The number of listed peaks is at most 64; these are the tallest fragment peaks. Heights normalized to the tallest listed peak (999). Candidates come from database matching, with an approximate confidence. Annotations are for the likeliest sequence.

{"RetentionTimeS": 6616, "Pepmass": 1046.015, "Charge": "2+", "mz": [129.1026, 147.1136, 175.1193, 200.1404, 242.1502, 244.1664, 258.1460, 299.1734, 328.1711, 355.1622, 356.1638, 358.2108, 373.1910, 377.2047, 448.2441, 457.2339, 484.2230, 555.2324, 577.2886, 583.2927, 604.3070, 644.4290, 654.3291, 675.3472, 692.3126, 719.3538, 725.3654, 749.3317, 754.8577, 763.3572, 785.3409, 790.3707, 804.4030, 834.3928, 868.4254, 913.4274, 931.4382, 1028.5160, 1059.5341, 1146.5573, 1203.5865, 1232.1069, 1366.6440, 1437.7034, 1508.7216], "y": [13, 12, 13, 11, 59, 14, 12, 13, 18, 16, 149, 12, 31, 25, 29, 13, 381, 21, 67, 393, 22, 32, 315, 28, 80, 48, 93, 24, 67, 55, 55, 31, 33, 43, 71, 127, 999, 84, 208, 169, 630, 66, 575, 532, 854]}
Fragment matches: y1 +K (147.1136), y3 +TE (377.2047), y4 +A (448.2441), y5 +E (577.2886), y6 +D (692.3126), y7 +A (763.3572), y8 +A (834.3928), y9 +P (931.4382), y10 +K (1059.5341), y11 +S (1146.5573), y12 +G (1203.5865), y13 +Y (1366.6440), y14 +A (1437.7034), y14²⁺ (719.3538), y15 +A (1508.7216), y15²⁺ (754.8577), y16²⁺ +V (804.4030), y17²⁺ +Q (868.4254), b3 +C(+39.99)VI (356.1638), b4 +Q (484.2230), b5 +V (583.2927), b6 +A (654.3291), b7 +A (725.3654), y1-H2O (129.1026), y2-H2O (258.1460), y9-H2O (913.4274), a3 (328.1711), int IQ (242.1502), int QVA (299.1734), int PAAD (355.1622)
First choice: C(+39.99)VIQVAAYGSKPAADEATEK - 70% / other - 30%
Observed mass: 2090.015 Da

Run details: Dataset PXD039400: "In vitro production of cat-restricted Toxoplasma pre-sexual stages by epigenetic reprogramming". The study's record names Homo sapiens and Toxoplasma gondii RH. Sample details: strain: RH AP2XII-1 mAID / AP2XI-2 mAID; material: infected human foreskin fibroblast cells; genotype: AP2XII-1 and AP2XI-2 conditional double knockdown (auxin-inducible degron); treatment: indole-3-acetic acid (AP2 depletion); time: 48 h; medium: DMEM with 10% fetal bovine serum. enzyme=trypsin. Note that the instrument was Q Exactive HF.